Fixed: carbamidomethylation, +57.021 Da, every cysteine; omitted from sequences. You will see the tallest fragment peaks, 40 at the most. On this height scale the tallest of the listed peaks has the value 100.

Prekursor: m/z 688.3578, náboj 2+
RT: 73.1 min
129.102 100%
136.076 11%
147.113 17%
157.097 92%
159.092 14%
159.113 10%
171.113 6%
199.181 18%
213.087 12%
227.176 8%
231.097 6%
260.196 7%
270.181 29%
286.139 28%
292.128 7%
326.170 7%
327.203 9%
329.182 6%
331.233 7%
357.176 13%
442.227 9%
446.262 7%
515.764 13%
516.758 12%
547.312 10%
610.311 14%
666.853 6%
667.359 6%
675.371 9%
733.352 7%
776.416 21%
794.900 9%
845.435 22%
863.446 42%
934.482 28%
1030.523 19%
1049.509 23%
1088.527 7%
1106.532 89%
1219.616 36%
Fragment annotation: 147.113 -> y_1 +K, 260.196 -> y_2 +L, 331.233 -> y_3 +A, 446.262 -> y_4 +D, 547.312 -> y_5 +T, 675.371 -> y_6 +Q, 776.416 -> y_7 +T, 863.446 -> y_8 +S, 934.482 -> y_9 +A, 1049.509 -> y_10 +D, 1106.532 -> y_11 +G, 1219.616 -> y_12 +I, 610.311 -> y_12²⁺, 157.097 -> b_1 +[+43.0058]-I, 270.181 -> b_2 +I, 327.203 -> b_3 +G, 442.227 -> b_4 +D, 329.182 -> y_6-H2O²⁺, 845.435 -> y_8-H2O, 1088.527 -> y_11-H2O, 129.102 -> a_1, 171.113 -> IG internal, 286.139 -> IGD internal, 357.176 -> IGDA internal
Proposed peptides: {"[+43.0058]-IIGDASTQTDALK": 0.99}
Formula: C57H98N16O23
Monoisotopic mass: 1374.6991 Da
Mass error: +1.4 ppm
Share of listed intensity explained: 79%
Bond coverage: 12 of 12
Protein's organism: Homo sapiens

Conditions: This sample is of Homo sapiens origin. Experimental condition: strain: U2OS; treatment: hydroxyurea; time: 2 h; extract: His10-SUMO-2 conjugate purification (denaturing). The digest was prepared with trypsin. The peptide ions were fragmented by HCD.